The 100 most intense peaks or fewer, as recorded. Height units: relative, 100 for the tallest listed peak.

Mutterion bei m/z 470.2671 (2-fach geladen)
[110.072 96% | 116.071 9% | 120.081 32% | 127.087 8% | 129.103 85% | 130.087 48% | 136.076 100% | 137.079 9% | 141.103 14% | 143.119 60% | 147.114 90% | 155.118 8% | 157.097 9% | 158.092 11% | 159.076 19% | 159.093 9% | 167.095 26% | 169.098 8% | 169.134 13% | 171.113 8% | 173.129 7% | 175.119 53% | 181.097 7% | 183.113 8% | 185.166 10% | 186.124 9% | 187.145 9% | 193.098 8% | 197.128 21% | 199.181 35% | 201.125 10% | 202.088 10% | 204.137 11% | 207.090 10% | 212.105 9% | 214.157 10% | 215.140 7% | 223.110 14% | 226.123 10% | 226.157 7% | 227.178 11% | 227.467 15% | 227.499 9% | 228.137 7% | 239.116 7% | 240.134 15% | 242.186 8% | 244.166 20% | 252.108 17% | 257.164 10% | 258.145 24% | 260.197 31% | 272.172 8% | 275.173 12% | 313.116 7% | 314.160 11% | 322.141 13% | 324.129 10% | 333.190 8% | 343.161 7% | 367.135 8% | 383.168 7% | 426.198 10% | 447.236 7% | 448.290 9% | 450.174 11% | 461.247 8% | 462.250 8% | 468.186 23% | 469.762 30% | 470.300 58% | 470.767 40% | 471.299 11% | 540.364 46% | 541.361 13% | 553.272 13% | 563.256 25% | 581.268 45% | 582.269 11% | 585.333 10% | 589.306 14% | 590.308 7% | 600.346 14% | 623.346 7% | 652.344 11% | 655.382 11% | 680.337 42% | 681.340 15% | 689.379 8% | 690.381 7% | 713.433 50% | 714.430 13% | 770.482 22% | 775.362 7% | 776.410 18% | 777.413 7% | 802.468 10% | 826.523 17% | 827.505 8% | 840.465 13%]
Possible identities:
1. HNDTIVLK, very strong, 99%
Modified residues: none
Formula: C41H70N12O13
Mass error: +1.2 ppm
Explained intensity: 31%
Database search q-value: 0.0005
Order not fixed by the main ion series: none
Ions assigned: [(147.114, "y1"), (260.197, "y2"), (802.468, "y7"), (252.108, "b2"), (367.135, "b3"), (468.186, "b4"), (581.268, "b5"), (680.337, "b6"), (129.103, "y1-H2O"), (130.087, "y1-NH3"), (242.186, "y2-H2O"), (450.174, "b4-H2O"), (563.256, "b5-H2O"), (553.272, "a5"), (652.344, "a6"), (110.072, "imm. H"), (582.269, "b5 isotope"), (681.340, "b6 isotope")]

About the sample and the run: Proteins were proteolysed with trypsin. Fragmentation by HCD; spectra measured on Q Exactive HF.